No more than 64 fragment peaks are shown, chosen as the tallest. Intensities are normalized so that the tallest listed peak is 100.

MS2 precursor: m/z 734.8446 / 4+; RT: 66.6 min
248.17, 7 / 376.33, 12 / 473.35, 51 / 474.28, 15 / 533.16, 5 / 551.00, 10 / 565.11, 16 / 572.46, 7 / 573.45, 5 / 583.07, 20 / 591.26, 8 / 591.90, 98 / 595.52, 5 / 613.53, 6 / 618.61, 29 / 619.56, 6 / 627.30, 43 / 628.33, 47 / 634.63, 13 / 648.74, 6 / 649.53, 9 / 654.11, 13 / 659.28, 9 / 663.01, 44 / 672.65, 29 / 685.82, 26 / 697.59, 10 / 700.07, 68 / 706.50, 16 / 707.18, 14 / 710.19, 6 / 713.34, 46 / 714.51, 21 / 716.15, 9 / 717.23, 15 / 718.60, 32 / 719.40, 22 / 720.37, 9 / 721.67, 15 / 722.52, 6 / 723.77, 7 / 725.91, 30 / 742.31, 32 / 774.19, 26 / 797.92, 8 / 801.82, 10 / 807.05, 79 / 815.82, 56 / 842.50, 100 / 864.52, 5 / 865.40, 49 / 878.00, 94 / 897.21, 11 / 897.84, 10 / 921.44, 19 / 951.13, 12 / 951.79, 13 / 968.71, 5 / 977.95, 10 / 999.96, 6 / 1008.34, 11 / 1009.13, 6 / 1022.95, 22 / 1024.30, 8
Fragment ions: 628.33 [y10^2], 685.82 [y11^2 +D], 742.31 [y12^2 +I], 807.05 [y13^2 +E], 842.50 [y14^2 +A], 878.00 [y15^2 +A], 951.79 [y16^2 +M[Oxidation]], 1008.34 [y17^2 +N], 865.40 [y22^3], 659.28 [b4], 921.44 [b6 +DF], 663.01 [b10^2], 718.60 [b11-18^2]
Call: [TMT6plex]-LSTQDFNM[Oxidation]AAEIDPMNSDVYHHR - 99%
PTMs: a TMT 6/10/11-plex tag on the N-terminus and oxidation on M8; Molecular formula: C122[13C]4H191N34[15N]O42S2; Bonds covered: 10 of 22; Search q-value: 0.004

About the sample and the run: The sample was sourced from Mus musculus. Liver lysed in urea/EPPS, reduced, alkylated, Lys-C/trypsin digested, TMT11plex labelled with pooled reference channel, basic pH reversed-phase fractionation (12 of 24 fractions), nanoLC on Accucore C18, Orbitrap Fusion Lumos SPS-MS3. Sample details: material: liver; strain: Collaborative Cross inbred strains (mixed); mixed: 10 Collaborative Cross mice of both sexes plus pooled reference channel. The enzyme used for digestion was trypsin. How were the spectra acquired? On Orbitrap Fusion Lumos, using CID. The fragment scans are low resolution (about ±0.5 m/z).